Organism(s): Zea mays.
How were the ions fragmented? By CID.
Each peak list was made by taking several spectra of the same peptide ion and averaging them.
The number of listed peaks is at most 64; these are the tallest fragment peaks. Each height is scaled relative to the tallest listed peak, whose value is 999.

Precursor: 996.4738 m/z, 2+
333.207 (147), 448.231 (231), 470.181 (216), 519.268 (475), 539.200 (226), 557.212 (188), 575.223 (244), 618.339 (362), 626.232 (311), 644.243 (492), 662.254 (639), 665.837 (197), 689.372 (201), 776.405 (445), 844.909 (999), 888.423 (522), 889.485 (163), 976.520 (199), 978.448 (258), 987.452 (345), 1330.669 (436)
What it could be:
* ESSPSSSPQESLSAVADSVK, 0.99
Modified residues: none
Elemental formula: C81H134N22O36
Labelled peaks: y3 = 333.207, y4 = 448.231, b5-H2O = 470.181, y5 = 519.268, b6-H2O = 557.212, b6 = 575.223, y6 = 618.339, b7-H2O = 644.243, b7 = 662.254, y13^2+ = 665.837, y7 = 689.372, y8 = 776.405, y17^2+ = 844.909, y18^2+ = 888.423, y9 = 889.485, y10 = 976.520, precursor-H2O^2+ = 987.452, y13 = 1330.669